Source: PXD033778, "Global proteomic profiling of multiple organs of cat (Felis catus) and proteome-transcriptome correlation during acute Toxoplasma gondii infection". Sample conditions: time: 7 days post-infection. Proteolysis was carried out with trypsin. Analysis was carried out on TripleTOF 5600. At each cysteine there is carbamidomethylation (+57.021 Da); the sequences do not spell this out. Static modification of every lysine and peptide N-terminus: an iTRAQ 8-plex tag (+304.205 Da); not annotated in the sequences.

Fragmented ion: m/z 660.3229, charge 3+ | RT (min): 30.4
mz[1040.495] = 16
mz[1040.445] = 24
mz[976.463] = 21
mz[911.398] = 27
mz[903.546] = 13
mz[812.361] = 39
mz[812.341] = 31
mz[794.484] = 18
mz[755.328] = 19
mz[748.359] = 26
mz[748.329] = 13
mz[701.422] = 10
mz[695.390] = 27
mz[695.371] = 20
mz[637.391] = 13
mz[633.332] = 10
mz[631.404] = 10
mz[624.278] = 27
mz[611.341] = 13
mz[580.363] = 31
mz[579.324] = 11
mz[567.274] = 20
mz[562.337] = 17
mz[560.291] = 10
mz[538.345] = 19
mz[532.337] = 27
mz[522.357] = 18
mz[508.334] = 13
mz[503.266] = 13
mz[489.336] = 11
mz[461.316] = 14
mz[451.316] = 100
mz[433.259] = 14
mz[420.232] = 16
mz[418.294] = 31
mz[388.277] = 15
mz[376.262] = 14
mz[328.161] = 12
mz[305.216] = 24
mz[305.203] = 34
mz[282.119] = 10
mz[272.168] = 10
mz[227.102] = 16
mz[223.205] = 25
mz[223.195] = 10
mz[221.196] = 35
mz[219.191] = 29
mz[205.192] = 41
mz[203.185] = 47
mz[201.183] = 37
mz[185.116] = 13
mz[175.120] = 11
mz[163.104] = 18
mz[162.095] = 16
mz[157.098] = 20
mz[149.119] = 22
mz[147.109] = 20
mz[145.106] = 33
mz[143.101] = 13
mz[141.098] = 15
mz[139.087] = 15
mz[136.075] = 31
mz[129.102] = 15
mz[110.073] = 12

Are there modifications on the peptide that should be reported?
Yes, it is modified: oxidation on M1.

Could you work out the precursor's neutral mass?
Neutral mass = 3 × (m/z − 1.00728) = 1977.947 Da.

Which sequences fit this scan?
M(+15.99)DGMGVEMIDEK
Reliability: strong

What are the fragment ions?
[(305.216, "cleaved tag"), (451.316, "y1"), (567.274, "b2"), (580.363, "y2"), (695.390, "y3"), (748.359, "b5-CH4SO"), (755.328, "b4"), (812.361, "b5")]

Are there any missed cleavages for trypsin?
No missed cleavages.

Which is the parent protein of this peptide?
Laminin subunit alpha 2 (LAMA2, A0ABI7XR20), residues 3046 to 3057.

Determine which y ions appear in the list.
y1, y2 and y3.

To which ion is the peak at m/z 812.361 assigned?
Peak at m/z 812.361, assigned b5: the first 5 residues (MDGMG), charge 1+.